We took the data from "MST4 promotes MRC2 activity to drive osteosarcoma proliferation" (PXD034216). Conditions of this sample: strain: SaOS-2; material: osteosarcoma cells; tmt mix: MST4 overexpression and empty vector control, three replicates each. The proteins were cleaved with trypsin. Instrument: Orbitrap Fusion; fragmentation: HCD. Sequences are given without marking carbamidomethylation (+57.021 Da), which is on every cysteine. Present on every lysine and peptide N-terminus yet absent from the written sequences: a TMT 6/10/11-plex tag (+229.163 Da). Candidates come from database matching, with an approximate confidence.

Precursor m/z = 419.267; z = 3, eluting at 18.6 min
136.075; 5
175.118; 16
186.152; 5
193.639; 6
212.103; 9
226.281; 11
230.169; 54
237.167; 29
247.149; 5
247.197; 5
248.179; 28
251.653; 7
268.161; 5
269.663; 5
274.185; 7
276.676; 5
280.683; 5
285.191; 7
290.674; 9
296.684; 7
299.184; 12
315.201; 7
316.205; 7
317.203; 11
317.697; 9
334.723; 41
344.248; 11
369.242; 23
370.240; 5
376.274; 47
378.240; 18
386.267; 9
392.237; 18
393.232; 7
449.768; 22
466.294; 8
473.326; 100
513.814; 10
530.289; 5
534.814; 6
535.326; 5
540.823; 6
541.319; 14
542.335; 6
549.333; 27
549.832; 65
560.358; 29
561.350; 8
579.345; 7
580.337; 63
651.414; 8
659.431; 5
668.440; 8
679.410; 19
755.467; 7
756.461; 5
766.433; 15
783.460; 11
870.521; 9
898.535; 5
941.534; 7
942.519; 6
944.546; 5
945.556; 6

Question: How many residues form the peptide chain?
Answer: Number of residues: 7.

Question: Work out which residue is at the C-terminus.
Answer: Lysine, i.e. K.

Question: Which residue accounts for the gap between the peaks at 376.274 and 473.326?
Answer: Measured gap 97.052 versus residue mass 97.053: a match to proline (P).

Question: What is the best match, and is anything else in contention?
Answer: RPNVSPK
ID confidence: 0.99
Could also be: none found

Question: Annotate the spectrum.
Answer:
| m/z | ion |
|---|---|
| 193.639 | b1 2+ |
| 212.103 | PN internal |
| 230.169 | whole tag |
| 237.167 | y2 2+ |
| 280.683 | y3 2+ |
| 290.674 | b3-NH3 2+ |
| 299.184 | b3 2+ |
| 376.274 | y1 |
| 386.267 | b1 |
| 392.237 | b5 2+ |
| 466.294 | b2-NH3 |
| 473.326 | y2 |
| 560.358 | y3 |
| 579.345 | b3-H2O |
| 580.337 | b3-NH3 |
| 659.431 | y4 |
| 679.410 | b4-NH3 |
| 755.467 | y5-H2O |
| 766.433 | b5-NH3 |
| 783.460 | b5 |
| 870.521 | y6 |